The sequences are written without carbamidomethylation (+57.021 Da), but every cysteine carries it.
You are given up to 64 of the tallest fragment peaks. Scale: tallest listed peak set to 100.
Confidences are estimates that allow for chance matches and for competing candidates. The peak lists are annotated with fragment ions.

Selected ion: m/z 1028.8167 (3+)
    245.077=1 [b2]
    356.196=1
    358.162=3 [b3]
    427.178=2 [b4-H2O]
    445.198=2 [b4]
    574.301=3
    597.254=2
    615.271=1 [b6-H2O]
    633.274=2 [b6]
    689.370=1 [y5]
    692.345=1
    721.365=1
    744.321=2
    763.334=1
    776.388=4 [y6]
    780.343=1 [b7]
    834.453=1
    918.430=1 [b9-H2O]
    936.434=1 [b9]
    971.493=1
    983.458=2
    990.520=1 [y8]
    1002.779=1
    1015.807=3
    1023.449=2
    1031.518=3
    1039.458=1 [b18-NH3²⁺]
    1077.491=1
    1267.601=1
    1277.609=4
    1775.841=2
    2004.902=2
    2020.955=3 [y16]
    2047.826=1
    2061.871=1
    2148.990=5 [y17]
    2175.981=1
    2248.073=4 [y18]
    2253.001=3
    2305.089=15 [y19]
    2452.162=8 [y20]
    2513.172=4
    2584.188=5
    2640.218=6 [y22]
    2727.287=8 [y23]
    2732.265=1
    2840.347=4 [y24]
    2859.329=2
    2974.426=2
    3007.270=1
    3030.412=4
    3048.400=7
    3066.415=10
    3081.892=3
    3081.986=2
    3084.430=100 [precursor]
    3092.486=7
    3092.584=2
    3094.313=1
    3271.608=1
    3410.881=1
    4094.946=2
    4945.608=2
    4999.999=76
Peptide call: EDLSSTFGVQTFHIECNETISWIQDK, very likely
Modifications: only the fixed ones
Elemental formula: C135H202N34O47S
Calculated mass: 3083.4182 Da
Explained intensity: 50%
Bonds covered: 11 of 25
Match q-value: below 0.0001
Observed mass: 3083.428 Da

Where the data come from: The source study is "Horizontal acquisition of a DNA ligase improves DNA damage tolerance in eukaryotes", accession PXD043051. Sample from Adineta vaga. Conditions of this sample: material: whole animal soluble protein extract. Protein cleavage by trypsin. Instrument = timsTOF Pro.